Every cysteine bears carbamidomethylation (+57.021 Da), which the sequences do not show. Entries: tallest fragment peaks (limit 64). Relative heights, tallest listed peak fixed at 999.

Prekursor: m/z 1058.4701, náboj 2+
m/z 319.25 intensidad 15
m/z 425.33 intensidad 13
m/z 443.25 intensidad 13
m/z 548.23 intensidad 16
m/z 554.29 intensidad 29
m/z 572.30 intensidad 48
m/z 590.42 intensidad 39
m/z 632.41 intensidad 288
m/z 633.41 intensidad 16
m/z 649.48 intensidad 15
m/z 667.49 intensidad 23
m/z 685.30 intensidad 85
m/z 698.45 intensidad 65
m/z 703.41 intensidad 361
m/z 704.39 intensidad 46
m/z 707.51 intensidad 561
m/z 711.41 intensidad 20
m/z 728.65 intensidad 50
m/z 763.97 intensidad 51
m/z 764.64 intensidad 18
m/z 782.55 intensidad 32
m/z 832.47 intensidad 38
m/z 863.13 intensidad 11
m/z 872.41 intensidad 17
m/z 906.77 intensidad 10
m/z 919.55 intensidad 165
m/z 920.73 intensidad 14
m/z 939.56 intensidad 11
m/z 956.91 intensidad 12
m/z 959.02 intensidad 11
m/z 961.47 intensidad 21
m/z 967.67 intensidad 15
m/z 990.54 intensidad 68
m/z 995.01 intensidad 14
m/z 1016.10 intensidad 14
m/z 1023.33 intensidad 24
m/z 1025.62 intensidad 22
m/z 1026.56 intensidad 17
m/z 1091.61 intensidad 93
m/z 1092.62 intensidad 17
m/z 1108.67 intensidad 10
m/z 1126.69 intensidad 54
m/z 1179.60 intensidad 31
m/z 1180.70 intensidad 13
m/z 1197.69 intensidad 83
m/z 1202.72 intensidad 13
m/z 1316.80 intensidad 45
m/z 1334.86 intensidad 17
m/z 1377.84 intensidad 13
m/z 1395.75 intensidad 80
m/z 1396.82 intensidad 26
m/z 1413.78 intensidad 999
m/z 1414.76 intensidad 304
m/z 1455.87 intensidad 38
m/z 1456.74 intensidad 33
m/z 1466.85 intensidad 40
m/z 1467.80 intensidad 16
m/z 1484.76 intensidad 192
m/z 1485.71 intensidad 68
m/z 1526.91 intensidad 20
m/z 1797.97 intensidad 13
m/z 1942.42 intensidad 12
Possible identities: {"[Acetyl]-SEDSELPPQTASEAPSEGSR": 0.80}
Matched peaks: y3 = 319.25, b4-H2O = 443.25, b5-H2O = 572.30, b5 = 590.42, y6 = 632.41, y6 M+1 = 633.41, b6-H2O = 685.30, y14-H2O^2 = 698.45, y7 or b6 = 703.41, y14^2 = 707.51, y15^2 = 763.97, b7-H2O = 782.55, y8 = 832.47, y9 = 919.55, y9 M+1 = 920.73, y10 = 990.54, b9 = 1025.62, b9 M+1 = 1026.56, y11 = 1091.61, y11 M+1 = 1092.62, b10 = 1126.69, b11-H2O = 1179.60, b11 = 1197.69, y13 = 1316.80, y14 = 1413.78, y14 M+1 = 1414.76, b14-H2O = 1466.85, b14 = 1484.76, b14 M+1 = 1485.71

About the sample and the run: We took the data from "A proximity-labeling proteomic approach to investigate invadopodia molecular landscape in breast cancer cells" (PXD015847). In terms of species, the sample is from Homo sapiens. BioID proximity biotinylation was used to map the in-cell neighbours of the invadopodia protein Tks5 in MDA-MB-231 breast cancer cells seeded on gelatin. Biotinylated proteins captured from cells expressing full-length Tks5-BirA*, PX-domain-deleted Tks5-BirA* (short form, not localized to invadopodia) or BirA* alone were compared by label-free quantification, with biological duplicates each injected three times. Recorded for this sample: strain: MDA-MB-231; material: cells; extract: avidin pulldown of biotinylated proteins. Proteins were subjected to digestion with trypsin. Note that the instrument was LTQ Orbitrap Velos. Fragment tolerance: 0.5 m/z.